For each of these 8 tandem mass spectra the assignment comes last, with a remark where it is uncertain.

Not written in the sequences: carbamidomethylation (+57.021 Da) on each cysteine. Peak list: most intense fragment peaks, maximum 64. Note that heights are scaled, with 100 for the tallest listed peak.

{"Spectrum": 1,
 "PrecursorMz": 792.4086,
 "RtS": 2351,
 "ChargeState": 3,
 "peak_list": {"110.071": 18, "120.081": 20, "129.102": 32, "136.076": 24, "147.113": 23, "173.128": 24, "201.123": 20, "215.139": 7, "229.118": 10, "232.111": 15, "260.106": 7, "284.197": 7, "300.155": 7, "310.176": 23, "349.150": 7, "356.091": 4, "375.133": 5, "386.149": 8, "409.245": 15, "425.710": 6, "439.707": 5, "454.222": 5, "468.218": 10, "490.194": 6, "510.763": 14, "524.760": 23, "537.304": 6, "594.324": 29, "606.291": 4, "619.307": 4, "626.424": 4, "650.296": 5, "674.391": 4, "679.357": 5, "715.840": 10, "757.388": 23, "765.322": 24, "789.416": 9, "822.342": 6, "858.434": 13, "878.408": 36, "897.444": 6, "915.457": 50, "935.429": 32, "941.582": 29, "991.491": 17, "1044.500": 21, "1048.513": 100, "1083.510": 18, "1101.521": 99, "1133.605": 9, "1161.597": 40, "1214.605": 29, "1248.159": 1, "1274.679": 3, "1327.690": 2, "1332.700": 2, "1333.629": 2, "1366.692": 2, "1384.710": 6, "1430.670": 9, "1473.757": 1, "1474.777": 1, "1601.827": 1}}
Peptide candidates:
  CVDKFDIIGIIGEGTYGQVYK (90%)
Precursor error: +6.8 ppm | Bond coverage: 18 of 20
Annotated peaks: 147.113: y_1 | 310.176: y_2 | 409.245: y_3 | 537.304: y_4 | 594.324: y_5 | 757.388: y_6 | 858.434: y_7 | 915.457: y_8 | 1044.500: y_9 | 1101.521: y_10 | 1214.605: y_11 | 1327.690: y_12 | 1384.710: y_13 | 260.106: b_2 | 375.133: b_3 | 650.296: b_5 | 765.322: b_6 | 878.408: b_7 | 439.707: b_7++ | 991.491: b_8 | 1048.513: b_9 | 524.760: b_9++ | 1161.597: b_10 | 1274.679: b_11 | 129.102: y_1-H2O | 897.444: y_8-H2O | 1083.510: y_10-H2O | 1366.692: y_13-H2O | 232.111: a_2 | 1133.605: a_10 | 201.123: internal DI-CO | 229.118: internal DI | 284.197: internal IIG | 300.155: internal IGE | 349.150: internal YGQ | 120.081: F immonium | 136.076: Y immonium

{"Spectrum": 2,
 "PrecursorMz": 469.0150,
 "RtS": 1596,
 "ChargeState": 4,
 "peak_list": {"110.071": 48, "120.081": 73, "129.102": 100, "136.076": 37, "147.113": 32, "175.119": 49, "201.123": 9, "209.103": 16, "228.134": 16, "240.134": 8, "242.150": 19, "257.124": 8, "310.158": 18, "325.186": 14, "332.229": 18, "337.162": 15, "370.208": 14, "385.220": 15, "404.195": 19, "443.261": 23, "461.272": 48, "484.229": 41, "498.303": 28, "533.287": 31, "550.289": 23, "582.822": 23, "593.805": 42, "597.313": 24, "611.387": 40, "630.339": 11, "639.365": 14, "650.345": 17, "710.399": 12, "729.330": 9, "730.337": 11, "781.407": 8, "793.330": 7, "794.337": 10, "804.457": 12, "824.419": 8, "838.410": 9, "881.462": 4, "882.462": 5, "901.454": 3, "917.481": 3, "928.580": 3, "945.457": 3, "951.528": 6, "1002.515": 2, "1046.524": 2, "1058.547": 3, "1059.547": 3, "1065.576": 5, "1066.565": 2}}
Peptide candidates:
  SPTK[Biotin]APHLQLIEGKK (40%)
Annotated peaks: 147.113: y_1 | 332.229: y_3 | 461.272: y_4 | 928.580: y_8 | 945.457: b_7 | 1058.547: b_8 | 593.805: b_9++ | 650.345: b_10++ | 129.102: y_1-H2O | 443.261: y_4-H2O | 110.071: H immonium | 1059.547: b_8 iso1

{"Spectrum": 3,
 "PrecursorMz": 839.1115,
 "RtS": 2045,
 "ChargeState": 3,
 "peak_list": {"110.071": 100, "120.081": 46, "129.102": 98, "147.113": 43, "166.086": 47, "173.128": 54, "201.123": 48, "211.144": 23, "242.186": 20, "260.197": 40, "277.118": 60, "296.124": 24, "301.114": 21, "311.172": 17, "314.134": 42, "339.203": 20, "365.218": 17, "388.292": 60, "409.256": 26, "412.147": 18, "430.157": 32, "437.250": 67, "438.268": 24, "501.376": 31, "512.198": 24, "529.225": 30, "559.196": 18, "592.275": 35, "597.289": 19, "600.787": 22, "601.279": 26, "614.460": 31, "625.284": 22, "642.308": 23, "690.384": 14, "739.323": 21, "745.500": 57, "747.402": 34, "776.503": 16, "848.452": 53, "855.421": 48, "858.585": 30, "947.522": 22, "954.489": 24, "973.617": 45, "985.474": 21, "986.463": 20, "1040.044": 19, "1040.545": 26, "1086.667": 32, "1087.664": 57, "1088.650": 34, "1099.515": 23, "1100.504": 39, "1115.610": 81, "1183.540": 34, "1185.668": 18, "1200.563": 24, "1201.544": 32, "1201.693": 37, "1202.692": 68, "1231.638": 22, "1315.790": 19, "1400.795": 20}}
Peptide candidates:
  SIVHPSYNSNTLNN[Deamidated]DIMLIKLK (65%)
  SIVHPSYNSNTLN[Deamidated]NDIMLIKLK (15%)
  SIVHPSYNSN[Deamidated]TLNNDIMLIKLK (10%)
Localization is not certain.
From protein: Serine protease 1 (PRSS1, P00760) | Location: 93-114
Annotated peaks, taking the likeliest candidate: 147.113: y_1 | 260.197: y_2 | 388.292: y_3 | 501.376: y_4 | 614.460: y_5 | 745.500: y_6 | 858.585: y_7 | 973.617: y_8 | 1202.692: y_10 | 1040.044: y_18++ | 201.123: b_2 | 437.250: b_4 | 311.172: b_6++ | 985.474: b_9 | 1099.515: b_10 | 1200.563: b_11 | 600.787: b_11++ | 129.102: y_1-H2O | 242.186: y_2-H2O | 1183.540: b_11-NH3 | 592.275: b_11-NH3++ | 173.128: a_2 | 409.256: a_4 | 110.071: H immonium | 1040.545: y_18++ iso1

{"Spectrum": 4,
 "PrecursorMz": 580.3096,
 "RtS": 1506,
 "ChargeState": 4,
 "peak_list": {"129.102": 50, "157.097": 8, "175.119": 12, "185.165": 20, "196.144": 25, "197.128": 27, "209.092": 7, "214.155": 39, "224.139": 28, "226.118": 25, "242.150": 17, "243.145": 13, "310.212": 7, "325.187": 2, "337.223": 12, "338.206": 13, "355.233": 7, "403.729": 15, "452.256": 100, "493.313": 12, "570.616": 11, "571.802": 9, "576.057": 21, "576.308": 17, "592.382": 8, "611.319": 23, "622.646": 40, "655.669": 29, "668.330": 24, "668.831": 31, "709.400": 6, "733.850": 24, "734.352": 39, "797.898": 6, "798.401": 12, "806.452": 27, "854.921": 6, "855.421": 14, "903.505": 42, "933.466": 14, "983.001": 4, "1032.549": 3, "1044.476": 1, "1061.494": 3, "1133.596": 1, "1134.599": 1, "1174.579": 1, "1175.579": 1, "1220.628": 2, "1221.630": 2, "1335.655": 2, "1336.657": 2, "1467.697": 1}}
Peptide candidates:
  QLIVGVNKMDSTEPPYSQK[Dimethyl]R (85%)
Precursor error: -0.3 ppm | Bond coverage: 13 of 19
Annotated peaks: 175.119: y_1 | 709.400: y_5 | 806.452: y_6 | 403.729: y_6++ | 903.505: y_7 | 452.256: y_7++ | 1032.549: y_8 | 1133.596: y_9 | 1220.628: y_10 | 1335.655: y_11 | 668.330: y_11++ | 733.850: y_12++ | 797.898: y_13++ | 854.921: y_14++ | 242.150: b_2 | 355.233: b_3 | 224.139: b_2-H2O | 337.223: b_3-H2O | 338.206: b_3-NH3 | 493.313: b_5-H2O | 592.382: b_6-H2O | 214.155: a_2 | 576.057: p-NH3++++ | 129.102: internal VG-CO | 157.097: internal VG | 243.145: internal NK | 576.308: p-NH3++++ iso1 | 668.831: y_11++ iso1 | 734.352: y_12++ iso1 | 1134.599: y_9 iso1 | 1221.630: y_10 iso1 | 1336.657: y_11 iso1

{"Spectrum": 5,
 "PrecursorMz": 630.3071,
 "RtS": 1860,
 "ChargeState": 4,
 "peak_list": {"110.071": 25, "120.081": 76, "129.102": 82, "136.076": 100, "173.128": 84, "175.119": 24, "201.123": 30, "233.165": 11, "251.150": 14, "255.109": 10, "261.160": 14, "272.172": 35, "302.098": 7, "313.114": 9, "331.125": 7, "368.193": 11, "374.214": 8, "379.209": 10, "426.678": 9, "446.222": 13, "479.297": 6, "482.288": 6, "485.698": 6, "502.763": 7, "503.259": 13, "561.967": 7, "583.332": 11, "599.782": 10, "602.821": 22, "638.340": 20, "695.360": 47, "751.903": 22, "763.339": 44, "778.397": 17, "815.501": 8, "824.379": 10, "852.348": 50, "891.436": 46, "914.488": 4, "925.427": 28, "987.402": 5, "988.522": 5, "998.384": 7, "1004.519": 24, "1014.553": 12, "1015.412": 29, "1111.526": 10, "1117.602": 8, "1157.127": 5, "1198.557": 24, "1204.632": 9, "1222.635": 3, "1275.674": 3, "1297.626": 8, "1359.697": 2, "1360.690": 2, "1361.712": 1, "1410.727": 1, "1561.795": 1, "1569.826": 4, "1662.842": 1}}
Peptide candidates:
  LHQEDNDYINASLIKMEEAQR selected as M+1 (99%)
Bond coverage: 14 of 20 | From protein: Tyrosine-protein phosphatase non-receptor type 1 (PTPN1, P18031) | Location: 59-79
Annotated peaks: 175.119: y_1 | 374.214: y_3 | 503.259: y_4 | 763.339: y_6 | 891.436: y_7 | 446.222: y_7++ | 1004.519: y_8 | 502.763: y_8++ | 1117.602: y_9 | 1204.632: y_10 | 602.821: y_10++ | 1275.674: y_11 | 638.340: y_11++ | 695.360: y_12++ | 751.903: y_13++ | 251.150: b_2 | 379.209: b_3 | 852.348: b_7 | 426.678: b_7++ | 1015.412: b_8 | 998.384: b_8-NH3 | 173.128: internal SL-CO | 201.123: internal SL | 110.071: H immonium | 136.076: Y immonium

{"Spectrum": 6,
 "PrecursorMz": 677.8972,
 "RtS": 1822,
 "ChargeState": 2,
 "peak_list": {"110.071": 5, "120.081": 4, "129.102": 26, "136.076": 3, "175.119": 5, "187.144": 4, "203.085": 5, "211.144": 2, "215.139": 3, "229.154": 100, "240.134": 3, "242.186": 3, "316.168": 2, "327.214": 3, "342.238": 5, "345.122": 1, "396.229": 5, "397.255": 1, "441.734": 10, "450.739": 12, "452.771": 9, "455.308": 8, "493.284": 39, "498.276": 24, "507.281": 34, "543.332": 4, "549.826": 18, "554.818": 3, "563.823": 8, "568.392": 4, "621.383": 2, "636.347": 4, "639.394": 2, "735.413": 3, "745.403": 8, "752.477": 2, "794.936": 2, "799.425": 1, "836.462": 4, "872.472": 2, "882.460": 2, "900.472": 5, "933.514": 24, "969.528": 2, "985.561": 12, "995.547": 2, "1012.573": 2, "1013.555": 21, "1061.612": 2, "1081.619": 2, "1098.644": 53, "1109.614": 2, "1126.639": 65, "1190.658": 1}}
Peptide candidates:
  RGLKPSCTIIPL (99%)
Precursor error: -0.3 ppm | Bond coverage: 7 of 11 | From protein: Fatty acid synthase (FASN, P49327) | Location: 773-784 | Peptide ends: one end was not made by the enzyme
Annotated peaks: 229.154: y_2 | 342.238: y_3 | 327.214: b_3 | 455.308: b_4 | 639.394: b_6 | 799.425: b_7 | 900.472: b_8 | 450.739: b_8++ | 1013.555: b_9 | 507.281: b_9++ | 1126.639: b_10 | 563.823: b_10++ | 211.144: y_2-H2O | 621.383: b_6-H2O | 882.460: b_8-H2O | 441.734: b_8-H2O++ | 995.547: b_9-H2O | 498.276: b_9-H2O++ | 1109.614: b_10-NH3 | 554.818: b_10-H2O++ | 872.472: a_8 | 985.561: a_9 | 1098.644: a_10 | 187.144: internal TI-CO | 215.139: internal TI | 242.186: internal LK | 345.122: internal PSC

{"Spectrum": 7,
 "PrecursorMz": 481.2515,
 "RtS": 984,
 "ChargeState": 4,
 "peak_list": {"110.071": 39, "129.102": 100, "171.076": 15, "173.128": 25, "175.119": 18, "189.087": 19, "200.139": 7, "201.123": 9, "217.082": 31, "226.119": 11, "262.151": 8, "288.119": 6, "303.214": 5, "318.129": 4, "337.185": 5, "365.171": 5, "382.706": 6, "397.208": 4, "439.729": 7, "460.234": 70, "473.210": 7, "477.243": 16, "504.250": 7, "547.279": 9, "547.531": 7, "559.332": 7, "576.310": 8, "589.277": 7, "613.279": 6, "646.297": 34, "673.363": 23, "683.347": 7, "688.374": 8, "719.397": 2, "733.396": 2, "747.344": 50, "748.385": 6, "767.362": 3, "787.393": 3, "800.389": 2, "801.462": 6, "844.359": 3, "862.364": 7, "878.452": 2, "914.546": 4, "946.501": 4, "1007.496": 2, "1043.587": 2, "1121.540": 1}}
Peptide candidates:
  HIRLEN[Deamidated]NENKPVTNSR (80%)
  HIRLENN[Deamidated]ENKPVTNSR (5%)
Localization is not certain.
From protein: YTH domain-containing family protein 2 (YTHDF2, Q9Y5A9) | Location: 512-527
Annotated peaks, taking the likeliest candidate: 175.119: y_1 | 262.151: y_2 | 477.243: y_4 | 576.310: y_5 | 673.363: y_6 | 337.185: y_6++ | 801.462: y_7 | 382.706: b_6++ | 878.452: b_7 | 439.729: b_7++ | 1007.496: b_8 | 504.250: b_8++ | 1121.540: b_9 | 110.071: H immonium

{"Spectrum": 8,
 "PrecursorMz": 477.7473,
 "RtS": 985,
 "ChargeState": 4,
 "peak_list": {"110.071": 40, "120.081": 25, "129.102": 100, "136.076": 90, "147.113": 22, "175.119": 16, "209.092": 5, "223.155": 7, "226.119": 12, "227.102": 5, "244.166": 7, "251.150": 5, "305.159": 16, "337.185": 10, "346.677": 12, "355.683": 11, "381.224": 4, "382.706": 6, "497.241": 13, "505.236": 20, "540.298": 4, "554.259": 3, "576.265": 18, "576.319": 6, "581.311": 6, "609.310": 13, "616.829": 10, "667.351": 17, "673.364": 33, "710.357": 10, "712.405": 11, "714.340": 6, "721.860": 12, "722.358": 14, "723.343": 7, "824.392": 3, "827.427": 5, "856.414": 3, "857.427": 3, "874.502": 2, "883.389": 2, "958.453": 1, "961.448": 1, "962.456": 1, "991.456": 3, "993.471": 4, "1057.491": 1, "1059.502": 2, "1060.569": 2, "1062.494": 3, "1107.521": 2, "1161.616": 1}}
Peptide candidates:
  HIRLEN[Deamidated]NDNKPVTNSR (80%)
Annotated peaks: 175.119: y_1 | 673.364: y_6 | 337.185: y_6++ | 251.150: b_2 | 382.706: b_6++ | 993.471: b_8 | 497.241: b_8++ | 1107.521: b_9 | 554.259: b_9++ | 609.310: b_10-H2O++ | 223.155: a_2 | 110.071: H immonium

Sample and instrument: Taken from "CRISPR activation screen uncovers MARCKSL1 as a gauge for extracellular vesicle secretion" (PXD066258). Taxon: Homo sapiens. enzyme=trypsin. The data were collected using HCD fragmentation.